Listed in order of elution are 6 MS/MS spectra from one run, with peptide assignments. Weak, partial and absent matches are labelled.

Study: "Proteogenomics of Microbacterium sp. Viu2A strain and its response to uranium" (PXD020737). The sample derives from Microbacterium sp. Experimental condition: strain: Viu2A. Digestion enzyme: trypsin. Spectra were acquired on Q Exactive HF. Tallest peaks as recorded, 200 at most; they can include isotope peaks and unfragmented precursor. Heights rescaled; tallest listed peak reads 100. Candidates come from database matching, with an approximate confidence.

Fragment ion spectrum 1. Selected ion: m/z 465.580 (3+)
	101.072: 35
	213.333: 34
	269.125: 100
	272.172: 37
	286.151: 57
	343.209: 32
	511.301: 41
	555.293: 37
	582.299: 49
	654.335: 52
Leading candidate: ERPAQAANERPR, 90%
Labelled peaks:
m/z 101.072: Imm-Q
m/z 269.125: b2-NH3
m/z 272.172: y2
m/z 286.151: b2
m/z 555.293: y10²⁺
m/z 582.299: b5
m/z 654.335: y5-NH3

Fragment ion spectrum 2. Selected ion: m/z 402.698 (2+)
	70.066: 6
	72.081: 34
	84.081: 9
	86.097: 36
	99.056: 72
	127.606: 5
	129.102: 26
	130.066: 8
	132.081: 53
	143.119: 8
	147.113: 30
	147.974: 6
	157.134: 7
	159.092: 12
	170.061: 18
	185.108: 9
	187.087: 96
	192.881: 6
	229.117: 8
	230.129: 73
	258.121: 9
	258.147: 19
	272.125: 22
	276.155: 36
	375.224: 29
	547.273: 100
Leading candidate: AWGDVEK, 95%
Labelled peaks:
m/z 72.081: Imm-V
m/z 84.081: Imm-K-NH3
m/z 129.102: y1-H2O
m/z 147.113: y1
m/z 159.092: Imm-W
m/z 229.117: VE internal
m/z 230.129: a2
m/z 258.121: b2
m/z 258.147: y2-H2O
m/z 272.125: GDV internal
m/z 276.155: y2
m/z 375.224: y3
m/z 547.273: y5

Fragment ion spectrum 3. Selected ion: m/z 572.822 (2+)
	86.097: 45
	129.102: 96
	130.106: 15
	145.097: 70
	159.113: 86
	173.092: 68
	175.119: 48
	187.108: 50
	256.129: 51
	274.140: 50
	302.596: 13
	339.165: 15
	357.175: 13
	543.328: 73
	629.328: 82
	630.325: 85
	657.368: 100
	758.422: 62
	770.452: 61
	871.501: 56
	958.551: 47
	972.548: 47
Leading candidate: TATTINPALSR, 99%
Labelled peaks:
m/z 86.097: Imm-L/I
m/z 145.097: a2
m/z 173.092: b2
m/z 175.119: y1
m/z 256.129: b3-H2O
m/z 274.140: b3
m/z 357.175: b4-H2O
m/z 543.328: y5
m/z 657.368: y6
m/z 770.452: y7
m/z 871.501: y8
m/z 972.548: y9

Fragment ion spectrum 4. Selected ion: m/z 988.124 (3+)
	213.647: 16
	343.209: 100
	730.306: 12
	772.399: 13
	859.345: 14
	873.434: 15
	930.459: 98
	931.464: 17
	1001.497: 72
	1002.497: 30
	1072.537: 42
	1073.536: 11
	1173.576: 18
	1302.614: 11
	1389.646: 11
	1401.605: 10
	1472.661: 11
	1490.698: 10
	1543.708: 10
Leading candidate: [Acetyl]-SDNKENEVTEAAAATSETAAGTTQAEPAR, 85%
Labelled peaks:
m/z 343.209: y3
m/z 730.306: b6
m/z 772.399: y7
m/z 859.345: b7
m/z 873.434: y8
m/z 930.459: y9
m/z 931.464: y9 13C
m/z 1001.497: y10
m/z 1002.497: y10 13C
m/z 1072.537: y11
m/z 1073.536: y11 13C
m/z 1173.576: y12
m/z 1302.614: y13
m/z 1389.646: y14
m/z 1401.605: b13
m/z 1472.661: b14
m/z 1490.698: y15
m/z 1543.708: y16-H2O

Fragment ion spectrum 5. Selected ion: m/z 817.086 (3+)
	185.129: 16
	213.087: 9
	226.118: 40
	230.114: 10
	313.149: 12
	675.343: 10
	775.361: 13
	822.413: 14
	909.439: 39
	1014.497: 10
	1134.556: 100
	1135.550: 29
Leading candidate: IAPDFSVTQVGTVPQSFGAAQSGGK, 60%
Labelled peaks:
m/z 185.129: b2
m/z 213.087: PD internal
m/z 226.118: PQ internal
m/z 230.114: y5-NH3²⁺
m/z 313.149: PQS internal
m/z 675.343: y8
m/z 822.413: y9
m/z 909.439: y10
m/z 1134.556: y12
m/z 1135.550: y12 13C

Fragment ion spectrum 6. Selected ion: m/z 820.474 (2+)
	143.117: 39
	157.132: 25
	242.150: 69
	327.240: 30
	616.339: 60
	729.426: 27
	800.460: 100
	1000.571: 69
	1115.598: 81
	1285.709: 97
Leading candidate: LAGIGLDSLAISPASVR, 90%
Labelled peaks:
m/z 157.132: a2
m/z 242.150: b3
m/z 616.339: y6
m/z 729.426: y7
m/z 800.460: y8
m/z 1000.571: y10
m/z 1115.598: y11
m/z 1285.709: y13